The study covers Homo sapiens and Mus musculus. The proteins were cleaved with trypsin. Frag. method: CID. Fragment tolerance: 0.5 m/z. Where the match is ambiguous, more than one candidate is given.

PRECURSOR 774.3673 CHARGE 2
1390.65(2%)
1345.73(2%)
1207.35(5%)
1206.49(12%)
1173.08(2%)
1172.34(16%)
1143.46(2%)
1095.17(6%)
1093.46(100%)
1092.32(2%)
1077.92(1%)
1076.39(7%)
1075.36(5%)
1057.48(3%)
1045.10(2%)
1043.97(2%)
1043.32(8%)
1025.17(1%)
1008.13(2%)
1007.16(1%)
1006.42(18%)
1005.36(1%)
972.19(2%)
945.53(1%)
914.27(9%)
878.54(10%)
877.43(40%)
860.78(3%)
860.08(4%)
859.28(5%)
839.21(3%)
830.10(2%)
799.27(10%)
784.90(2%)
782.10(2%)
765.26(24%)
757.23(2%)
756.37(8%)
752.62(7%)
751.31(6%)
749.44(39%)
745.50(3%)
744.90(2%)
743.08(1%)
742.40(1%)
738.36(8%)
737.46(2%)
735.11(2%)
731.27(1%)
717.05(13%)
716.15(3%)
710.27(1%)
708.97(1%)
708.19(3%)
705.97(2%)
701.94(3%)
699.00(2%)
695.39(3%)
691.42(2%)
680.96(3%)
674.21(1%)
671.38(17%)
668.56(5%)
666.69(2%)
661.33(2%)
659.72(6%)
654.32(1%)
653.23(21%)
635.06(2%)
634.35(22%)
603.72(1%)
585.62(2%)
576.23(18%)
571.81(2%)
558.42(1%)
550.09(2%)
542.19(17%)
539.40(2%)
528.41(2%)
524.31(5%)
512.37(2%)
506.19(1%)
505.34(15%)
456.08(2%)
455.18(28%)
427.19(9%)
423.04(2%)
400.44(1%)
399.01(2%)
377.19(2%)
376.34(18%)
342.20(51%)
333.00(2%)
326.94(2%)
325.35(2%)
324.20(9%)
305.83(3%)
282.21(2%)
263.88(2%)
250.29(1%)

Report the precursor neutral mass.
1546.720 Da, i.e. (m/z − 1.00728) × 2.

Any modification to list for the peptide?
Yes - a TMT 6/10/11-plex tag on K11.

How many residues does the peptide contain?
11 residues.

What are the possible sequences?
DPEISEQDEEK(tmt), probability 99%

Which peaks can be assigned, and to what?
- 1093.46: y7
- 342.20: b3
- 877.43: y5
- 749.44: y4
- 455.18: b4
- 765.26: prec-H2O^2
- 634.35: y3
- 653.23: b6-H2O
- 1006.42: y6
- 376.34: y1
- 671.38: b6
- 542.19: b5
- 1172.34: b10
- 505.34: y2
- 717.05: y10^2
- 1206.49: y8
- 799.27: b7
- 878.54: y5 M+1
- 914.27: b8
- 427.19: a4
- 324.20: b3-H2O
- 1043.32: b9
- 1076.39: y7-NH3
- 1075.36: y7-H2O
- 1207.35: y8 M+1
- 859.28: y5-H2O
- 524.31: b5-H2O
- 668.56: y9^2
- 377.19: y1 M+1
- 456.08: b4 M+1
- 506.19: y2 M+1
- 654.32: b6-H2O M+1

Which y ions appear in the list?
y1, y2, y3, y4, y5, y6, y7, y8, y9 and y10.

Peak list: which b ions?
b3, b4, b5, b6, b7, b8, b9 and b10.